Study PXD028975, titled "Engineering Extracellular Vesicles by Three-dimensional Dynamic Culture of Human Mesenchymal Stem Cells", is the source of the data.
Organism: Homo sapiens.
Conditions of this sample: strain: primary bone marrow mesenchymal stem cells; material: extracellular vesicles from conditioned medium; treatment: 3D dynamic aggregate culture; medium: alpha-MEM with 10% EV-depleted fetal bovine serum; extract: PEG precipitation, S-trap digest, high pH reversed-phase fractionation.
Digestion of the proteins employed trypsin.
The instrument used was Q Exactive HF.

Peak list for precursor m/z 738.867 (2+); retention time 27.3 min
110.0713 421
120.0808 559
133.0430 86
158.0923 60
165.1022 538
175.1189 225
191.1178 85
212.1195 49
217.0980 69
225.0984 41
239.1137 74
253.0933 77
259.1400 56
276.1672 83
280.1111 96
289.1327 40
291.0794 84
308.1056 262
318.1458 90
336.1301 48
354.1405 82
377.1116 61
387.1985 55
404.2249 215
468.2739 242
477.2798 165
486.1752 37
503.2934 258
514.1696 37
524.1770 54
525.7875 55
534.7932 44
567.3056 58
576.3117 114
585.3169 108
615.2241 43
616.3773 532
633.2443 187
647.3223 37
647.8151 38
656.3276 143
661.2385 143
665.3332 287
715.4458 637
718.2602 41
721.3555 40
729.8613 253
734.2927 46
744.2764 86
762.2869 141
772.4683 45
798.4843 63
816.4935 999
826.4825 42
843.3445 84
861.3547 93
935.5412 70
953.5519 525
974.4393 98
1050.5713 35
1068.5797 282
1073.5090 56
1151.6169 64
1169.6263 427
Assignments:
mz,ion
110.07,imm. H
120.08,imm. F
133.04,imm. C(cam)
158.09,y1-NH3
175.12,y1
225.10,int(DH-CO)
239.11,int(HT)
253.09,int(DH)
259.14,y2-NH3
276.17,y2
280.11,a2
308.11,b2
336.13,int(TDH-H2O)
354.14,int(TDH)
377.11,int(C[Carbamidomethyl]TD)
387.20,y3-NH3
404.22,y3
468.27,y8-H2O^2+
477.28,y8^2+
503.29,y4
514.17,int(C[Carbamidomethyl]TDH)
524.18,b4
525.79,y9-H2O^2+
534.79,y9^2+
576.31,y10-H2O^2+
585.32,y10^2+
616.38,y5
633.24,a5
656.33,y11-H2O^2+
661.24,b5
665.33,y11^2+
715.45,y6
729.86,p-H2O^2+
734.29,a6
744.28,b6-H2O
762.29,b6
798.48,y7-H2O
816.49,y7
843.34,b7-H2O
861.35,b7
935.54,y8-H2O
953.55,y8
974.44,b8
1050.57,y9-H2O
1068.58,y9
1073.51,b9
1151.62,y10-H2O
1169.63,y10
Proposed sequence: FC[Carbamidomethyl]TDHTVLVQTR
Reliability: 99%
Monoisotopic mass: 1475.7191 Da | Explained intensity: 87% | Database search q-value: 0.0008 | Neutral mass: 1475.719 Da | Peptide ends: one end was not made by the enzyme | Residues whose order the peaks leave open: none